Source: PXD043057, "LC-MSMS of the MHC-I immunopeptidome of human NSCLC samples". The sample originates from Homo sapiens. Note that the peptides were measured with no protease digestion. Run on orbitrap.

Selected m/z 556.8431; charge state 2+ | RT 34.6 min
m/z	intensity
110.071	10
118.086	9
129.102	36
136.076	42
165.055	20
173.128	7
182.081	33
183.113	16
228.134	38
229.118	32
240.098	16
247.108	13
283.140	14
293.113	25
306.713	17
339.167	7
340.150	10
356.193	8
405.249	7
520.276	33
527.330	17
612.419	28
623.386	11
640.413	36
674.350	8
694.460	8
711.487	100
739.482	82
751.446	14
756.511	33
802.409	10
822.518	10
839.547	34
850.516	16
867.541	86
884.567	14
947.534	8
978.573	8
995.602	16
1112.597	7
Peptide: KIREIVQQV (90%); RGLSLLVQQV (5%)
Modified residues: none
Calculated monoisotopic mass: 1111.6713 Da
Bond coverage: 5 of 8
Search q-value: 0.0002
From protein: Insulin-like growth factor 2 mRNA-binding protein 2 (IGF2BP2, Q9Y6M1)
Taxon: Homo sapiens
Measured neutral mass: 1111.672 Da
Labelled peaks, taking the likeliest candidate: {"118.086": "y1", "527.330": "b4", "640.413": "b5", "739.482": "b6", "867.541": "b7", "995.602": "b8", "228.134": "y2-H2O", "229.118": "y2-NH3", "356.193": "y3-H2O", "623.386": "b5-NH3", "850.516": "b7-NH3", "978.573": "b8-NH3", "612.419": "a5", "711.487": "a6", "839.547": "a7"}